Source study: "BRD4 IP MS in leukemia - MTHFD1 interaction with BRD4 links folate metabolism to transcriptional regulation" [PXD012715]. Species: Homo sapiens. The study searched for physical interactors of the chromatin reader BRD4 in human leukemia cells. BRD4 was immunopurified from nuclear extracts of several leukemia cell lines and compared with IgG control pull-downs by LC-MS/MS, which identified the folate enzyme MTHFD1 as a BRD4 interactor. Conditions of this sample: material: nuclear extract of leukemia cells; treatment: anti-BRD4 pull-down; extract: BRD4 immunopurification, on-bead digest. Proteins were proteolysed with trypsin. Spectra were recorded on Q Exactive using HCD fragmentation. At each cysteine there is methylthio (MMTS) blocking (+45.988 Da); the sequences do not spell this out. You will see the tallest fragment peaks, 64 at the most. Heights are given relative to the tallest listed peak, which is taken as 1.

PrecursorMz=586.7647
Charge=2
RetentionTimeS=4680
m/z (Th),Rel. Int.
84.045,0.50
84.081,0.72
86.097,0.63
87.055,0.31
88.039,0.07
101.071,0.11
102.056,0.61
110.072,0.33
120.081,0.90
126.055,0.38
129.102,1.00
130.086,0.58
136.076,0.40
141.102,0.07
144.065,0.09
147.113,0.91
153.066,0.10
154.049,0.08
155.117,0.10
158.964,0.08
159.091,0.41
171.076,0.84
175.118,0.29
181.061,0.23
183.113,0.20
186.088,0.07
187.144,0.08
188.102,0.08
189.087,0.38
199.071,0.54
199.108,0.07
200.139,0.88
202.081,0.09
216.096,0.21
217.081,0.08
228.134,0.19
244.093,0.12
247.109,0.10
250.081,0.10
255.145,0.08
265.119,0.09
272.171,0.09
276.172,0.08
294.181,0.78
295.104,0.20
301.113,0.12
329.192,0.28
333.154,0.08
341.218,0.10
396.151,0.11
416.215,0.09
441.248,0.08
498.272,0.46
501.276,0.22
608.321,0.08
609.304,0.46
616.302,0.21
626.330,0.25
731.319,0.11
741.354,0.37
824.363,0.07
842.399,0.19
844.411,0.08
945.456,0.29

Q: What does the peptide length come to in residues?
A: The peptide has 10 residues.

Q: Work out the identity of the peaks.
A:
- 84.045: immonium E-H2O
- 84.081: immonium K-NH3
- 87.055: immonium N
- 88.039: immonium D
- 101.071: immonium Q
- 102.056: a1
- 120.081: immonium F
- 129.102: y1-H2O
- 130.086: y1-NH3
- 147.113: y1
- 189.087: a2
- 199.071: b2-H2O
- 217.081: b2
- 276.172: y2-H2O
- 294.181: y2
- 301.113: internal-DQG
- 333.154: internal-QGF
- 441.248: y3
- 498.272: y4
- 609.304: y5-NH3
- 626.330: y5
- 741.354: y6
- 842.399: y7

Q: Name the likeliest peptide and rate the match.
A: ESNTDQGFFK
Confidence: 99%